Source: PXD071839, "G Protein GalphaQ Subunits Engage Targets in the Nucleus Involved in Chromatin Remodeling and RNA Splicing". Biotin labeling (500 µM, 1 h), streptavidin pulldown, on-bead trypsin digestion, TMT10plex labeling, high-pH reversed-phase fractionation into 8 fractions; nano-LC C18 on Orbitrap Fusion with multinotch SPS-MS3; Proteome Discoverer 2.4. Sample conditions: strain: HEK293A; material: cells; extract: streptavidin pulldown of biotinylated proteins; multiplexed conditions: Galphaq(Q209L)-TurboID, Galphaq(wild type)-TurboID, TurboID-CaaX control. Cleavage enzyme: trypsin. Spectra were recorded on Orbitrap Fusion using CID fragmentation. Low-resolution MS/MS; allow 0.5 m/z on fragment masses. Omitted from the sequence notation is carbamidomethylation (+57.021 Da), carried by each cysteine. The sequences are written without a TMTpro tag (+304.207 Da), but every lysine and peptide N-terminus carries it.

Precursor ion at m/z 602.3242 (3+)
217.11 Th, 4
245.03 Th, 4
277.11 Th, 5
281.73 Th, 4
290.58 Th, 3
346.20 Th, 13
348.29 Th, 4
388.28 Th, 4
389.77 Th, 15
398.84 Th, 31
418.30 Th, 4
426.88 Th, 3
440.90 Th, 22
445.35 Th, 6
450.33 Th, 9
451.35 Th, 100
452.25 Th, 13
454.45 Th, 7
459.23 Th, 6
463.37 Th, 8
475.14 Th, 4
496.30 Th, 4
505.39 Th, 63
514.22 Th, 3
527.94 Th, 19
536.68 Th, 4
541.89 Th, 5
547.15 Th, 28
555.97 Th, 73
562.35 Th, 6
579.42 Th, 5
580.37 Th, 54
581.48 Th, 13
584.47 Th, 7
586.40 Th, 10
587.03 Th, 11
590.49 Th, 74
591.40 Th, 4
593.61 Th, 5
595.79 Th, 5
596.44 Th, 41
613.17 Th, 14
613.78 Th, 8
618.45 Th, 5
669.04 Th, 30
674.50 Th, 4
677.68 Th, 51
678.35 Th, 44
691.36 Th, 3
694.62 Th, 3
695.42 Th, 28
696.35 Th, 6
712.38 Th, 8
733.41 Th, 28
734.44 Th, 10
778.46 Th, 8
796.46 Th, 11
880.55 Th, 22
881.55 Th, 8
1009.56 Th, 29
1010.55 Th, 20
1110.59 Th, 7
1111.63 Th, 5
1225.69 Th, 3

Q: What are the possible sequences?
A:
1. LEADFETDEK (near certain, 99%)

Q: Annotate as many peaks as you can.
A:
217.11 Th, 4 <?>
245.03 Th, 4 <?>
277.11 Th, 5 <?>
281.73 Th, 4 <?>
290.58 Th, 3 <?>
346.20 Th, 13 <?>
348.29 Th, 4 <y3²⁺>
388.28 Th, 4 <?>
389.77 Th, 15 <?>
398.84 Th, 31 <y4²⁺>
418.30 Th, 4 <b1>
426.88 Th, 3 <?>
440.90 Th, 22 <b5²⁺>
445.35 Th, 6 <?>
450.33 Th, 9 <?>
451.35 Th, 100 <y1>
452.25 Th, 13 <y1 iso1>
454.45 Th, 7 <?>
459.23 Th, 6 <?>
463.37 Th, 8 <y5²⁺>
475.14 Th, 4 <?>
496.30 Th, 4 <b6-H2O²⁺>
505.39 Th, 63 <b6²⁺>
514.22 Th, 3 <?>
527.94 Th, 19 <y6-H2O²⁺>
536.68 Th, 4 <?>
541.89 Th, 5 <?>
547.15 Th, 28 <?>
555.97 Th, 73 <b7²⁺>
562.35 Th, 6 <y2-H2O>
579.42 Th, 5 <?>
580.37 Th, 54 <y2>
581.48 Th, 13 <y2 iso1>
584.47 Th, 7 <?>
586.40 Th, 10 <?>
587.03 Th, 11 <?>
590.49 Th, 74 <a3>
591.40 Th, 4 <?>
593.61 Th, 5 <?>
595.79 Th, 5 <?>
596.44 Th, 41 <prec-H2O³⁺>
613.17 Th, 14 <b8²⁺>
613.78 Th, 8 <?>
618.45 Th, 5 <b3>
669.04 Th, 30 <b9-H2O²⁺>
674.50 Th, 4 <?>
677.68 Th, 51 <b9²⁺>
678.35 Th, 44 <?>
691.36 Th, 3 <?>
694.62 Th, 3 <?>
695.42 Th, 28 <y3>
696.35 Th, 6 <y3 iso1>
712.38 Th, 8 <?>
733.41 Th, 28 <b4>
734.44 Th, 10 <b4 iso1>
778.46 Th, 8 <y4-H2O>
796.46 Th, 11 <y4>
880.55 Th, 22 <b5>
881.55 Th, 8 <b5 iso1>
1009.56 Th, 29 <b6>
1010.55 Th, 20 <b6 iso1>
1110.59 Th, 7 <b7>
1111.63 Th, 5 <b7 iso1>
1225.69 Th, 3 <b8>